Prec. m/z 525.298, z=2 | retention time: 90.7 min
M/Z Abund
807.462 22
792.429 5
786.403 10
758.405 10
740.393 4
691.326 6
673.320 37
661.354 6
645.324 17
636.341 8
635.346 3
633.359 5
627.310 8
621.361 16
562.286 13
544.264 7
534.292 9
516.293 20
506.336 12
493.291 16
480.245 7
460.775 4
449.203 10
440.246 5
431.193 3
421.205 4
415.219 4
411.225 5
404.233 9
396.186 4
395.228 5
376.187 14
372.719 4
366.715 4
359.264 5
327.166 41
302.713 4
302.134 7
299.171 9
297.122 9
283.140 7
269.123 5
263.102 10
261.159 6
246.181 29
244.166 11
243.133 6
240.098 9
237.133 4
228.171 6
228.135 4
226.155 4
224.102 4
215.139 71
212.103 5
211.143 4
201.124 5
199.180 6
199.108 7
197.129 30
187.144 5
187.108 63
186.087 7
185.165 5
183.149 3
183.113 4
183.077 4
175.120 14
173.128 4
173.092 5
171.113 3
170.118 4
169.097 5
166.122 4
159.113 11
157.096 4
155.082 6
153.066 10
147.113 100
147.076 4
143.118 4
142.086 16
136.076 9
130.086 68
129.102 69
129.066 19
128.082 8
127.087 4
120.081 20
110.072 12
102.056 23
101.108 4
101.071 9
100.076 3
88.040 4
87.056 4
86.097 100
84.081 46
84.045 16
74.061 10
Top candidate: EIK[+58.0055]DFLVK
Estimated confidence: medium
Assigned peaks:
| m/z | ion |
|---|---|
| 147.113 | y1 |
| 86.097 | imm. L/I |
| 215.139 | a2 |
| 129.102 | y1-H2O |
| 130.086 | y1-NH3 |
| 84.081 | imm. K-NH3 |
| 673.320 | b5-H2O |
| 246.181 | y2 |
| 102.056 | a1 |
| 807.462 | y6 |
| 516.293 | precursor-H2O^2+ |
| 120.081 | imm. F |
| 621.361 | y5 |
| 84.045 | imm. E-H2O |
| 376.187 | internal DFL |
| 562.286 | internal IK[+58.0055]DF |
| 506.336 | y4 |
| 786.403 | b6-H2O |
| 449.203 | internal K[+58.0055]DF |
| 263.102 | internal DF |
| 404.233 | y6^2+ |
| 544.264 | b4 |
| 302.134 | internal K[+58.0055]D |
| 243.133 | b2 |
| 691.326 | b5 |
| 261.159 | internal FL |
| 228.171 | y2-H2O |
| 359.264 | y3 |
| 395.228 | y6-H2O^2+ |
| 411.225 | b3-H2O |
| 460.775 | y7^2+ |
| 101.108 | imm. K |
| 88.040 | imm. D |
| 415.219 | internal IK[+58.0055]D |

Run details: Species in the dataset: Caenorhabditis elegans and Homo sapiens. Enzyme: trypsin. Fragmentation by HCD; spectra measured on Q Exactive HF.